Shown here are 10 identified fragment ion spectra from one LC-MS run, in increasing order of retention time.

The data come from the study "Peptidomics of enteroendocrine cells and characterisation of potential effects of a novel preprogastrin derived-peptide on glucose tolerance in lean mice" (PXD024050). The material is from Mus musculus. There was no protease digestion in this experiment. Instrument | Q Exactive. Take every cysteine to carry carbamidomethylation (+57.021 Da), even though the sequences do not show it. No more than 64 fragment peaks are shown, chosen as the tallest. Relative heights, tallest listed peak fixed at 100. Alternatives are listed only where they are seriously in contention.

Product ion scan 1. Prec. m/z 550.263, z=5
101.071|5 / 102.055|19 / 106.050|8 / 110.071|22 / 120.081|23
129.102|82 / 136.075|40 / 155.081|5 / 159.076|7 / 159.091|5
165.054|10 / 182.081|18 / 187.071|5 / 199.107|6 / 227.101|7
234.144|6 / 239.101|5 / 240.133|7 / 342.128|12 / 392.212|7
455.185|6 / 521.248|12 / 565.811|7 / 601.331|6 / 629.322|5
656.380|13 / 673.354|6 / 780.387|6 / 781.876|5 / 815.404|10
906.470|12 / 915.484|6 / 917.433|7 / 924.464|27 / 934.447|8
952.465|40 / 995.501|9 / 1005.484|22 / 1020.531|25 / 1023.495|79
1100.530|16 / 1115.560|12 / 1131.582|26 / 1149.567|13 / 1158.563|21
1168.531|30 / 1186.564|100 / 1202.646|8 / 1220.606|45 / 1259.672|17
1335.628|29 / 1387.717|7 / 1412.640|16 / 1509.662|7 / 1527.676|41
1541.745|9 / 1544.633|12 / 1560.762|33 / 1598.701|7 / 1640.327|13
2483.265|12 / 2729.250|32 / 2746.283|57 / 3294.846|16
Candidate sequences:
* EERLTWHAYPEDAENKEKESAKS (very high, 99%)
Mods: none
Bond coverage: 14 of 22
Observed mass: 2746.279 Da
Fragment matches: 102.055 a1; 106.050 y1; 110.071 H immonium; 136.075 Y immonium; 159.076 int. SA; 159.091 W immonium; 187.071 int. DA; 199.107 int. PE-CO; 227.101 int. PE; 234.144 y2; 342.128 int. PED; 392.212 y4; 521.248 y5; 601.331 a5; 629.322 b5; 815.404 b6; 906.470 y8; 924.464 a7; 934.447 b7-H2O; 952.465 b7; 995.501 a8; 1005.484 b8-H2O; 1020.531 y9; 1023.495 b8; 1131.582 y10-H2O; 1149.567 y10; 1158.563 y20-NH3^2; 1168.531 b9-H2O; 1186.564 b9; 1220.606 y11; 1335.628 y12; 1412.640 b11; 1509.662 b12-H2O; 1527.676 b12; 1598.701 b13

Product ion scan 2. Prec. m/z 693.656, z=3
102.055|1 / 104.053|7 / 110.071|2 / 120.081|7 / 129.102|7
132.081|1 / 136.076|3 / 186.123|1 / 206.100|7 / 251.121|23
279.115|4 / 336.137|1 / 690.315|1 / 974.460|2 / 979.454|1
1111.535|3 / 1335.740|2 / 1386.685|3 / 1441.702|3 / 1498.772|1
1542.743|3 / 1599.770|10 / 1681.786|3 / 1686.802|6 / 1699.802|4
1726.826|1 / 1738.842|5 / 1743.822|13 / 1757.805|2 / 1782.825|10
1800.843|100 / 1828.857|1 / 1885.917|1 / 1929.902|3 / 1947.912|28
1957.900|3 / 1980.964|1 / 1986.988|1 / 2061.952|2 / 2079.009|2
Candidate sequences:
* MFGGSGTSSRPSSNRSYVTT (high, 90%)
Mods: none
Bond coverage: 8 of 19
Observed mass: 2077.946 Da
Fragment matches: 102.055 y1-H2O; 104.053 M immonium; 120.081 F immonium; 136.076 Y immonium; 251.121 a2; 279.115 b2; 336.137 b3; 974.460 y19^2; 1111.535 y10; 1441.702 y13; 1542.743 y14; 1599.770 y15; 1686.802 y16; 1743.822 y17; 1782.825 y18-H2O; 1800.843 y18; 1929.902 y19-H2O; 1947.912 y19

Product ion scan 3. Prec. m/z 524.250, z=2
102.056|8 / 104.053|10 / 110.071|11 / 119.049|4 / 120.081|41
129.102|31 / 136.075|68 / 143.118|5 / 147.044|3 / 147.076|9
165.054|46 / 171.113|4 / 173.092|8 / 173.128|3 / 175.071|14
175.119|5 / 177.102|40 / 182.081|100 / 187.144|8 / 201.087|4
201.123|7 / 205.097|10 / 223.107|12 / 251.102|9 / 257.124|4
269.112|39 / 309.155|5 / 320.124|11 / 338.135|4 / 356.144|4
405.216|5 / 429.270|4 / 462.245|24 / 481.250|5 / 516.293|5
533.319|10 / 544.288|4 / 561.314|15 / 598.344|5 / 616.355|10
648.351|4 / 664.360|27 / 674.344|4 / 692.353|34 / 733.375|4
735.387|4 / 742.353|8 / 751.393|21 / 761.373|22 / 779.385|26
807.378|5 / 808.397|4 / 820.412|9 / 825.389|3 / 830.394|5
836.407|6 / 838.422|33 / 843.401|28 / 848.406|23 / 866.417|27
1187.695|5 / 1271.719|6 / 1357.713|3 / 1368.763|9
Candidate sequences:
* GFTRVMSSY (very high, 99%)
Mods: none
Bond coverage: 7 of 8
Observed mass: 1046.485 Da
Fragment matches: 104.053 M immonium; 120.081 F immonium; 136.075 Y immonium; 147.076 int. SS-CO; 175.071 int. SS; 177.102 a2; 182.081 y1; 205.097 b2; 251.102 y2-H2O; 269.112 y2; 338.135 y3-H2O; 356.144 y3; 462.245 b4; 533.319 a5; 544.288 b5-NH3; 561.314 b5; 664.360 a6; 674.344 b6-H2O; 692.353 b6; 742.353 y6; 751.393 a7; 761.373 b7-H2O; 779.385 b7; 825.389 y7-H2O; 838.422 a8; 843.401 y7; 848.406 b8-H2O; 866.417 b8

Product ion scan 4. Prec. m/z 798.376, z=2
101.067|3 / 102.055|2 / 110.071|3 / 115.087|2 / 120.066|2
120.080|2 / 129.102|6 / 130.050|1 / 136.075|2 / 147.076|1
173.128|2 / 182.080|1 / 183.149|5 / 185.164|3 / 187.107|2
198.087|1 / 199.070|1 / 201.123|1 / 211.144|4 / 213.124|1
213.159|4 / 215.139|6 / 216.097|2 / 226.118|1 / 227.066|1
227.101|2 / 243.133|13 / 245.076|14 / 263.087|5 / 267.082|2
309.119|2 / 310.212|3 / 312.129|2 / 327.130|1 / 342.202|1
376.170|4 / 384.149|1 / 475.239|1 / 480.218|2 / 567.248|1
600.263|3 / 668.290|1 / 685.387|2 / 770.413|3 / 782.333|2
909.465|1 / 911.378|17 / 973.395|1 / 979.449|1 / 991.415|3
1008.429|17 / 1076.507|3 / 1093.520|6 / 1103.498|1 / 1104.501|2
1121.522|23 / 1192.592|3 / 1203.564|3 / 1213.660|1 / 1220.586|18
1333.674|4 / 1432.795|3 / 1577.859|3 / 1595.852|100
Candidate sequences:
* SSHPASTNEPIVLED (very high, 99%)
Mods: none
Bond coverage: 10 of 14
Observed mass: 1594.737 Da
Fragment matches: 102.055 E immonium; 110.071 H immonium; 147.076 a2; 245.076 y2-H2O; 263.087 y2; 310.212 int. PIV; 312.129 b3; 342.202 int. VLE; 376.170 y3; 475.239 y4; 480.218 b5; 567.248 b6; 600.263 int. PASTNE; 668.290 b7; 685.387 y6; 782.333 b8; 911.378 b9; 991.415 b10-NH3; 1008.429 b10; 1093.520 a11; 1103.498 b11-H2O; 1104.501 b11-NH3; 1121.522 b11; 1192.592 a12; 1203.564 b12-NH3; 1220.586 b12; 1333.674 b13

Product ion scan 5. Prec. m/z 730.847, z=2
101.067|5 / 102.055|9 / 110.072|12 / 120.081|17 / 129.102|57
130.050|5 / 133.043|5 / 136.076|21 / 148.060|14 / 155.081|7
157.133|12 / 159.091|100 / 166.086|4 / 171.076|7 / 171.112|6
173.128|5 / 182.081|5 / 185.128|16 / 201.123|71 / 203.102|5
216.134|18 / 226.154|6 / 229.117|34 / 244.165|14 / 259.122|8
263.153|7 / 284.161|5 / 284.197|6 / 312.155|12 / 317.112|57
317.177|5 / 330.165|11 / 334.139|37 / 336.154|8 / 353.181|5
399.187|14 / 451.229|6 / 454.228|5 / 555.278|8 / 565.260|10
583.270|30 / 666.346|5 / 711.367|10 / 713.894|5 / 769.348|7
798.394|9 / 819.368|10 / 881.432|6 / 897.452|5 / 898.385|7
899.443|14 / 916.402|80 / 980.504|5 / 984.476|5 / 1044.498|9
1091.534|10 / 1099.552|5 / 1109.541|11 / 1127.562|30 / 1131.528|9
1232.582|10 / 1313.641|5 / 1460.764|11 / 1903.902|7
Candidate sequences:
* DLTSKPPGTTEWE (very high, 99%)
Mods: none
Bond coverage: 6 of 12
Observed mass: 1459.679 Da
Fragment matches: 102.055 E immonium; 130.050 y1-H2O; 148.060 y1; 155.081 int. PG; 159.091 W immonium; 201.123 a2; 203.102 int. TT; 216.134 int. SK; 226.154 int. KP; 229.117 b2; 312.155 b3-H2O; 330.165 b3; 334.139 y2; 353.181 int. PPGT; 399.187 b4-H2O; 454.228 int. PPGTT; 555.278 b11-H2O^2; 583.270 int. PPGTTE; 898.385 y8-H2O; 916.402 y8; 980.504 b10-H2O; 1044.498 y9; 1109.541 b11-H2O; 1127.562 b11; 1131.528 y10; 1232.582 y11; 1313.641 b12

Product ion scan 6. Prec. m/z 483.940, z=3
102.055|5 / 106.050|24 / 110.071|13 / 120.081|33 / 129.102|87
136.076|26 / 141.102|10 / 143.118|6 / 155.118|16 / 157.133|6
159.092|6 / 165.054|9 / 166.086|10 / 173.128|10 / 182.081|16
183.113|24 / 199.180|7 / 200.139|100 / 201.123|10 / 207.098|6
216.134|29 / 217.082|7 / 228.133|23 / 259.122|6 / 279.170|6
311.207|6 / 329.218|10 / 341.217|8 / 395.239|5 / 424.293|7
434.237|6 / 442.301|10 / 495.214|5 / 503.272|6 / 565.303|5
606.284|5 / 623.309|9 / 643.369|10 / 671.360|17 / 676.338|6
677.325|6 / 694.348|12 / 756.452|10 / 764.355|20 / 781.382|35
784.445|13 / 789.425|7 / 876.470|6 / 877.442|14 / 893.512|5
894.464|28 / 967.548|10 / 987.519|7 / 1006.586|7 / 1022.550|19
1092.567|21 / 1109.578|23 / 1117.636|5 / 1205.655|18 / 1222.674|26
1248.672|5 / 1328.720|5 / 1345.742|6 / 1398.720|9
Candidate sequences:
* NLISKLSAKFGGQS (very high, 99%)
Mods: none
Bond coverage: 9 of 13
Observed mass: 1448.798 Da
Fragment matches: 106.050 y1; 120.081 F immonium; 173.128 int. IS-CO; 183.113 int. IS-H2O; 200.139 a2; 201.123 int. IS; 216.134 int. SK; 217.082 y2-NH3; 228.133 b2; 311.207 int. ISK-H2O; 329.218 int. ISK; 341.217 b3; 434.237 int. SAKF; 442.301 int. LISK; 495.214 y5; 503.272 y10-NH3^2; 606.284 y6-NH3; 623.309 y6; 676.338 y7-H2O; 677.325 y7-NH3; 694.348 y7; 756.452 b7; 764.355 y8-NH3; 781.382 y8; 876.470 y9-H2O; 877.442 y9-NH3; 894.464 y9; 1022.550 y10; 1092.567 y11-NH3; 1109.578 y11; 1205.655 y12-NH3; 1222.674 y12

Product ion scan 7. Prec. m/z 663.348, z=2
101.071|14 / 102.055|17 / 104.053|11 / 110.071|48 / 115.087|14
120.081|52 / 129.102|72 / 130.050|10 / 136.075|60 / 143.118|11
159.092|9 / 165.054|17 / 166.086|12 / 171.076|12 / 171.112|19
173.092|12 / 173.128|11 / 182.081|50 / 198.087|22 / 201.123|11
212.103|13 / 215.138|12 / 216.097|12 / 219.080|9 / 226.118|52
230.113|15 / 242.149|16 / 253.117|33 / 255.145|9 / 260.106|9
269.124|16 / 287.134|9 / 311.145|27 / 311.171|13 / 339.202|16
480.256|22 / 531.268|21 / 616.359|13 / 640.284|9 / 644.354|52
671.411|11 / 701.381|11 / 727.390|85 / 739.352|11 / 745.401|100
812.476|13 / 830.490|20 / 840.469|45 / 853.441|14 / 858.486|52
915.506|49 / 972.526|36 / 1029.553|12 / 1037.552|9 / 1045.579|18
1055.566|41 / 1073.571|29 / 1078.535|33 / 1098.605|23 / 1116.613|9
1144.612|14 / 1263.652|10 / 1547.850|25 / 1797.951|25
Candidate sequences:
* RATMALTLGGTAY (very high, 99%)
Mods: none
Bond coverage: 8 of 12
Observed mass: 1324.681 Da
Fragment matches: 104.053 M immonium; 136.075 Y immonium; 143.118 int. LG-CO; 171.112 int. LG; 173.092 int. AT; 182.081 y1; 198.087 int. GGT-H2O; 212.103 int. GTA-H2O; 215.138 int. LT; 216.097 int. GGT; 230.113 int. GTA; 253.117 y2; 287.134 int. GGTA; 531.268 b5; 616.359 a6; 644.354 b6; 727.390 b7-H2O; 745.401 b7; 830.490 a8; 840.469 b8-H2O; 858.486 b8; 915.506 b9; 972.526 b10; 1045.579 a11; 1055.566 b11-H2O; 1073.571 b11; 1116.613 a12; 1144.612 b12

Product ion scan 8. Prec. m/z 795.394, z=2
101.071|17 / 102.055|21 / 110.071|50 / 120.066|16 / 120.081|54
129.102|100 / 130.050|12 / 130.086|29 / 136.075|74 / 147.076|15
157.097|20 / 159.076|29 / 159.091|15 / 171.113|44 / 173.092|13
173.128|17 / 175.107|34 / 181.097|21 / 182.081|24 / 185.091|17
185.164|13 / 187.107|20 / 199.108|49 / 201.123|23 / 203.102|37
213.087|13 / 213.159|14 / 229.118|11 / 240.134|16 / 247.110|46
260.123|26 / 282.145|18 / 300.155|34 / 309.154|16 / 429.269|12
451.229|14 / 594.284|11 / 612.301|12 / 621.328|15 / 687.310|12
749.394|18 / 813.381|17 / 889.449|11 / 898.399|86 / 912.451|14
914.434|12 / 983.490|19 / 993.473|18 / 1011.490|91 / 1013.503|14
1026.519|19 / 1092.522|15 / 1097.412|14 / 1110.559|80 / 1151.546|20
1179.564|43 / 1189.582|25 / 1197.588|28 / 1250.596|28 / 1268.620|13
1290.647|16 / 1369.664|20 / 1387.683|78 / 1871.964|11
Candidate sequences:
* TTPTYGDLNHLVSAT (high, 90%)
Mods: none
Bond coverage: 5 of 14
Observed mass: 1588.773 Da
Fragment matches: 102.055 y1-H2O; 110.071 H immonium; 120.066 y1; 136.075 Y immonium; 173.092 y2-H2O; 175.107 a2; 185.091 b2-H2O; 203.102 b2; 260.123 y3-H2O; 282.145 b3-H2O; 300.155 b3; 1026.519 y10; 1189.582 y11; 1369.664 y13-H2O; 1387.683 y13

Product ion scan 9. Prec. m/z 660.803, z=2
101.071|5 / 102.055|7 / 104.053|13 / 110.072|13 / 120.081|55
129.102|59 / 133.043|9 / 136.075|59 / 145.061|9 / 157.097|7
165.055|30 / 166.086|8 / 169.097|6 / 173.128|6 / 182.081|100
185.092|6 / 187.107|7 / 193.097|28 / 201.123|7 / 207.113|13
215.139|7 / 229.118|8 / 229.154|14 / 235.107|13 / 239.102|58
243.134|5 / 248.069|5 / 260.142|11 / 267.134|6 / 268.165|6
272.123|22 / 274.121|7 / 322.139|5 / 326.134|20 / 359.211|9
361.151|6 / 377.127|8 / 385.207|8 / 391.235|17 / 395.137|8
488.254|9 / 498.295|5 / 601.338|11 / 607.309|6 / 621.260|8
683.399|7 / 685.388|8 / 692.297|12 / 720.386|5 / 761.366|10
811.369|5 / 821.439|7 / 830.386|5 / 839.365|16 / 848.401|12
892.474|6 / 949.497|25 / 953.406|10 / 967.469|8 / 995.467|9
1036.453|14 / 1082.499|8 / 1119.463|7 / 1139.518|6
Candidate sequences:
* MKVELCSFSGY (very high, 99%)
Mods: only the fixed ones
Bond coverage: 9 of 10
Observed mass: 1319.591 Da
Fragment matches: 102.055 E immonium; 104.053 M immonium; 120.081 F immonium; 133.043 C(cam) immonium; 136.075 Y immonium; 145.061 int. SG; 182.081 y1; 201.123 int. VE-CO; 207.113 int. SF-CO; 215.139 int. EL-CO; 229.118 int. VE; 235.107 int. SF; 239.102 y2; 243.134 int. EL; 248.069 int. CS; 260.142 b2; 274.121 int. LC; 322.139 int. SFS; 326.134 y3; 359.211 b3; 361.151 int. LCS; 377.127 int. CSF-H2O; 395.137 int. CSF; 488.254 b4; 601.338 b5; 761.366 b6; 830.386 b7-H2O; 848.401 b7; 967.469 a8; 995.467 b8; 1082.499 b9; 1139.518 b10

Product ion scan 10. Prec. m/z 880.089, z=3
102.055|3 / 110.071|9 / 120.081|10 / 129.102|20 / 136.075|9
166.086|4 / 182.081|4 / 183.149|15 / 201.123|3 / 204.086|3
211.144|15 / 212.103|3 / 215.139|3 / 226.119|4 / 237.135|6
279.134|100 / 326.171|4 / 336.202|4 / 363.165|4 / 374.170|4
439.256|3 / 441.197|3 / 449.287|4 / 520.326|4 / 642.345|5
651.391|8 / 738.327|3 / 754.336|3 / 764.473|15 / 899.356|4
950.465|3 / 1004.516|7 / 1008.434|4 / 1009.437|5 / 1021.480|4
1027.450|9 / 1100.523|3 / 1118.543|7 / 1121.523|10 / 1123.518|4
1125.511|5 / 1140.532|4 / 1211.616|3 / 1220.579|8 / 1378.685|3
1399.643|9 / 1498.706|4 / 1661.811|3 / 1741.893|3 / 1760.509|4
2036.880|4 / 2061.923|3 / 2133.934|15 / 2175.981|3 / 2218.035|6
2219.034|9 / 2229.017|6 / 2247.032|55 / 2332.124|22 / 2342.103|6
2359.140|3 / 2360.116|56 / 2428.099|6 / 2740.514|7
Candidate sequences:
* LPLDDDDDKIVGGYTCQRNALPY (very high, 99%)
Mods: only the fixed ones
Bond coverage: 12 of 22
Observed mass: 2637.245 Da
Fragment matches: 136.075 Y immonium; 182.081 y1; 183.149 a2; 211.144 b2; 279.134 y2; 326.171 int. PLD; 439.256 b4; 441.197 int. PLDD; 899.356 b8; 1009.437 b9-H2O; 1021.480 y8; 1027.450 b9; 1100.523 y19^2; 1123.518 b10-NH3; 1140.532 b10; 1220.579 b22-NH3^2; 1399.643 y12; 1498.706 y13; 2061.923 b18; 2175.981 b19; 2219.034 a20; 2229.017 b20-H2O; 2247.032 b20; 2332.124 a21; 2342.103 b21-H2O; 2360.116 b21; 2428.099 y21